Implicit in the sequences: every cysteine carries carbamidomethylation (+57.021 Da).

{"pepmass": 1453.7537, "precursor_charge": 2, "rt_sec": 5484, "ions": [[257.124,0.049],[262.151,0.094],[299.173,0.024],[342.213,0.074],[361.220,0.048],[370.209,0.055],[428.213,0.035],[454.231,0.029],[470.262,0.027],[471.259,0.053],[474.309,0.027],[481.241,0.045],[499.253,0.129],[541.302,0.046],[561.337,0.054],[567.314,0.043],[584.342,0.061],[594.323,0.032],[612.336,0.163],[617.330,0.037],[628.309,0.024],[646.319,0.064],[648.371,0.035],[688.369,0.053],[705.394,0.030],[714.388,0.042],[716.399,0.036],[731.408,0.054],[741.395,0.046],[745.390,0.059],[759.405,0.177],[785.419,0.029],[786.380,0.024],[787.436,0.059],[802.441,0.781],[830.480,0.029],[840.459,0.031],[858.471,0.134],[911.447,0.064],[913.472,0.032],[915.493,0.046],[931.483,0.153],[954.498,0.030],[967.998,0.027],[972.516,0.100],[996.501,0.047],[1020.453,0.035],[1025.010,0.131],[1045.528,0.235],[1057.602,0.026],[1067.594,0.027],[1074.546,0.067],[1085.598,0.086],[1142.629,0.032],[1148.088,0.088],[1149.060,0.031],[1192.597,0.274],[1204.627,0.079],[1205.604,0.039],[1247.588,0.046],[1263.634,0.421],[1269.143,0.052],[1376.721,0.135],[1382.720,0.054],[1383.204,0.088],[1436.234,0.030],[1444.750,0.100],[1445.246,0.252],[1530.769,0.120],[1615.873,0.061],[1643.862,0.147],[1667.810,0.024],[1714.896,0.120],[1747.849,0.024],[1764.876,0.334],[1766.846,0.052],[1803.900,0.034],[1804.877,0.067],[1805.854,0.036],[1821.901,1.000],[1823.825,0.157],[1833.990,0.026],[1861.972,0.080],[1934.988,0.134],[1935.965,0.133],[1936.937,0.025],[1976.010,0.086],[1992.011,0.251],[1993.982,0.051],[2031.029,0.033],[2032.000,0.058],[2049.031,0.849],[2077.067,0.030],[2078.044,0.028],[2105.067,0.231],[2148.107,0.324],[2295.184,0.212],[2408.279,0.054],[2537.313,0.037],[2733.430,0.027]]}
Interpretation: AAGGIELFVGGIGPD[-18.0106]GHIAFNEPGSSLVSR
Confidence: highly likely, 85%
Mods: dehydration on D15
Elemental formula: C130H200N36O40
Theoretical neutral mass: 2905.4723 Da
Mass error: +7.1 ppm
Intensity explained: 88%
Bonds covered: 24 of 29
Source protein: Glucosamine-6-phosphate deaminase 1 (GNPDA1, P46926)
Residues: 127-156
Organism: Homo sapiens
Observed mass: 2905.493 Da
Peak assignments:
- y2, 262.151
- y3, 361.220
- y4, 474.309
- y5, 561.337
- y6, 648.371
- y7, 705.394
- y8, 802.441
- y9, 931.483
- y10, 1045.528
- y11, 1192.597
- y12, 1263.634
- y13, 1376.721
- y16, 1667.810
- y17, 1764.876
- y18, 1821.901
- y18++, 911.447
- y19, 1934.988
- y19++, 967.998
- y20, 1992.011
- y20++, 996.501
- y21, 2049.031
- y21++, 1025.010
- y22, 2148.107
- y22++, 1074.546
- y23, 2295.184
- y23++, 1148.088
- y24, 2408.279
- y24++, 1204.627
- y25, 2537.313
- y25++, 1269.143
- y28++, 1382.720
- b4, 257.124
- b5, 370.209
- b6, 499.253
- b7, 612.336
- b8, 759.405
- b9, 858.471
- b10, 915.493
- b11, 972.516
- b12, 1085.598
- b13, 1142.629
- b17, 1530.769
- b18, 1643.862
- b19, 1714.896
- b20, 1861.972
- b21, 1976.010
- b22, 2105.067
- y7-NH3, 688.369
- y8-NH3, 785.419
- y9-H2O, 913.472
- y17-NH3, 1747.849
- y18-H2O, 1803.900
- y18-NH3, 1804.877
- y21-H2O, 2031.029
- y21-NH3, 2032.000
- b6-H2O, 481.241
- b7-H2O, 594.323
- b8-H2O, 741.395
- b9-H2O, 840.459
- b11-H2O, 954.498
- b12-H2O, 1067.594
- a5, 342.213
- a6, 471.259
- a7, 584.342
- a8, 731.408
- a9, 830.480
- a12, 1057.602
- a18, 1615.873
- a22, 2077.067
- p-H2O++, 1444.750
- p-NH3++, 1445.246
- AGGI internal, 299.173
- PGSSLV internal, 541.302

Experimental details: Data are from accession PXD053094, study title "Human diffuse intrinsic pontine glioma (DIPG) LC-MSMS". Sample species: Homo sapiens. Recorded for this sample: material: anti-Flag immunoprecipitate from whole-cell lysate; extract: Flag affinity pull-down, SDS-PAGE gel bands. Enzyme: trypsin. Setup: Q Exactive HF, HCD.